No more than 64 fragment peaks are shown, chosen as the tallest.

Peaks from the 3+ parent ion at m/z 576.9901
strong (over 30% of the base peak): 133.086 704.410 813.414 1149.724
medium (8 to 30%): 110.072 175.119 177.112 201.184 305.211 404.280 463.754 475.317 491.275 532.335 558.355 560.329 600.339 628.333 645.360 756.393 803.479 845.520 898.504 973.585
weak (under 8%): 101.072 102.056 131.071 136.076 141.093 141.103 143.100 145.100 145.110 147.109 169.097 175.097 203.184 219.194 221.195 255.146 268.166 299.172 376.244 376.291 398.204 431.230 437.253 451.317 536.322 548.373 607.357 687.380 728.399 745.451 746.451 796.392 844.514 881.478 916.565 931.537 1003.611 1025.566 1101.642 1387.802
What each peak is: y(1) +R 175.119 | y(3) +YV 437.253 | y(4) +V 536.322 | y(5) +A 607.357 | y(6) +P 704.410 | y(7) +V 803.479 | y(8) +I 916.565 | y(9) +G 973.585 | y(10) +Q 1101.642 | b(1) +[+304.2054]-A 376.244 | b(2) +D 491.275 | b(3) +H 628.333 | b(4) +Q 756.393 | b(5) +G 813.414 | b(6)^2 +I 463.754 | b(7) +V 1025.566 | b(11)^2 728.399 | y(6)-NH3 687.380 | b(5)-NH3 796.392 | b(5)-H2O^2 398.204 | a(3) 600.339 | int. PA-CO 141.103 | int. PA 169.097 | int. VPA 268.166 | int. QGI 299.172 | int. PAVY 431.230 | immonium Q 101.072 | immonium H 110.072 | immonium Y 136.076 | whole tag 305.211
Assignment: [+304.2054]-ADHQGIVPAVYVR
Confidence in the match: confident
PTMs: an iTRAQ 8-plex tag on the N-terminus
Molecular formula: C71[13C]7H125N22[15N]O21
Error: -8.1 ppm
Explained intensity: 48%
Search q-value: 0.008
Protein's organism: Homo sapiens
Order taken from the database: none

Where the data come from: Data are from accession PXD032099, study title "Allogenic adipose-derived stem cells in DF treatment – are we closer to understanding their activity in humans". Sampled organism(s): Homo sapiens. The sample: material: wound scraping; clinical group: neuropathic diabetic foot ulcer. The peptides result from digestion with trypsin. Run on Q Exactive. Peaks come from MaxQuant's processed lists, in which most multiply charged fragments are given as 1+.